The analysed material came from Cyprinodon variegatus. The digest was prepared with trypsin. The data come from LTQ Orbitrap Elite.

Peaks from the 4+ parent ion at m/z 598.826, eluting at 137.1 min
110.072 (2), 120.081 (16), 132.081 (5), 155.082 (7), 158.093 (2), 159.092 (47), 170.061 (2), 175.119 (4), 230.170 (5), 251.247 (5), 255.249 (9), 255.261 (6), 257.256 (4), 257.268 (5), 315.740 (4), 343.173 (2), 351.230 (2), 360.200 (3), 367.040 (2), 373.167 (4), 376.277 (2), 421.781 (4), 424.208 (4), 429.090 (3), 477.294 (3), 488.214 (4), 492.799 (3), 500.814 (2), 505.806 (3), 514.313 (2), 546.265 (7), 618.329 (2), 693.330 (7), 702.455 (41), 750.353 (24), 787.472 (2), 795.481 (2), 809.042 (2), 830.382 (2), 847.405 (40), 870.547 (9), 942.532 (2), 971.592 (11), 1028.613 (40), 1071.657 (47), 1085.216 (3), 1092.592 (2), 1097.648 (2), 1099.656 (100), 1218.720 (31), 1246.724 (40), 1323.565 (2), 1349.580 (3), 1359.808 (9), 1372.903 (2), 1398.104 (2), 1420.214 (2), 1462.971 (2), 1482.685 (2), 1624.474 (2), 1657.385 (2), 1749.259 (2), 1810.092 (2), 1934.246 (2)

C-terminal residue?
Arginine (R).

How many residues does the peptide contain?
Number of residues: 18.

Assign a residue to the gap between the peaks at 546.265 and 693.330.
The spacing comes out at 147.065. That corresponds to phenylalanine (F), residue mass 147.068.

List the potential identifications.
[+229.1629]-K[+229.1629]DPATGAFLWPGFGENAR, probability 99%

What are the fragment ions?
imm F (120.081), internal-PG (155.082), y1-NH3 (158.093), imm W (159.092), y1 (175.119), whole tag (230.170), y3-NH3 (343.173), y3 (360.200), y8(2+) (424.208), b5-H2O(2+) (477.294), internal-PGFGE (488.214), b6-H2O(2+) (505.806), y5 (546.265), y6 (693.330), b2 (702.455), y7 (750.353), y8-NH3 (830.382), y8 (847.405), b4 (870.547), b5 (971.592), b6 (1028.613), a7 (1071.657), b7 (1099.656), a8 (1218.720), b8 (1246.724), b9 (1359.808)

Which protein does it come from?
phosphoenolpyruvate carboxykinase (GTP) (A0A3Q2FEZ2), residues 528 to 545.

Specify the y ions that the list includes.
y1, y3, y5, y6, y7 and y8.